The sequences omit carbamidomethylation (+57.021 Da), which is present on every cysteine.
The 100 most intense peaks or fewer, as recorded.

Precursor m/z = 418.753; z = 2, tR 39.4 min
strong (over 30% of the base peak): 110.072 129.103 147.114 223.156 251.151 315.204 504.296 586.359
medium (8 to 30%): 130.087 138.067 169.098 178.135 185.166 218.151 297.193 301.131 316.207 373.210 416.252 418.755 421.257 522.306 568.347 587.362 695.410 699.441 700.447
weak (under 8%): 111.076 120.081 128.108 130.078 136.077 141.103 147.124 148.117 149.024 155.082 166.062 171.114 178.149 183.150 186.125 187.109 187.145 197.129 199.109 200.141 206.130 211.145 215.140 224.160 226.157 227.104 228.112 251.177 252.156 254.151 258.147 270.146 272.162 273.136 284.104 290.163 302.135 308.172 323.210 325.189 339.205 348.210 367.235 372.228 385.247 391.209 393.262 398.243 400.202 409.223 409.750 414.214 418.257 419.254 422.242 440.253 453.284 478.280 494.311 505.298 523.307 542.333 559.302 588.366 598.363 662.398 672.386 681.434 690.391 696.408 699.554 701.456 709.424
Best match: HIGLTPAK
Assignment confidence: 0.99
Modifications: none
Calculated monoisotopic mass: 835.4916 Da
Matched intensity: 80%
Backbone bonds with an ion: 7 of 7
Source protein: CCR4-NOT transcription complex subunit 11 (CNOT11, Q9UKZ1)
Fragment assignments: 315.204 = y3; 223.156 = a2; 110.072 = imm H; 251.151 = b2; 586.359 = y6; 129.103 = y1-H2O; 147.114 = y1; 504.296 = b5-H2O; 130.087 = y1-NH3; 699.441 = y7; 522.306 = b5; 218.151 = y2; 418.755 = precursor++; 587.362 = y6 iso1; 316.207 = y3 iso1; 297.193 = y3-H2O; 416.252 = y4; 568.347 = y6-H2O; 169.098 = internal PA; 421.257 = b4; 700.447 = y7 iso1; 224.160 = a2 iso1; 505.298 = b5-H2O iso1; 308.172 = b3; 272.162 = internal GLT; 398.243 = y4-H2O; 290.163 = b3-H2O; 200.141 = y2-H2O; 171.114 = internal IG; 199.109 = internal TP; 141.103 = internal PA-CO; 419.254 = precursor++ iso1; 681.434 = y7-H2O; 523.307 = b5 iso1; 252.156 = b2 iso1; 494.311 = a5; 393.262 = a4; 690.391 = b7; 215.140 = internal LT; 662.398 = a7; 385.247 = internal IGLT; 672.386 = b7-H2O; 588.366 = y6 iso2; 148.117 = y1 iso1; 111.076 = imm H iso1; 270.146 = internal TPA; 409.750 = precursor-H2O++; 701.456 = y7 iso2; 187.145 = internal LT-CO
Further peaks fit a co-eluting peptide: VPGLGKPLTLPPKPEK (4+), giving 197.129 = b2; 254.151 = b3; 367.235 = b4; 373.210 = y3; 598.363 = y5; 695.410 = y6

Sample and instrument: The sample originates from Homo sapiens. Spectra were acquired by HCD fragmentation.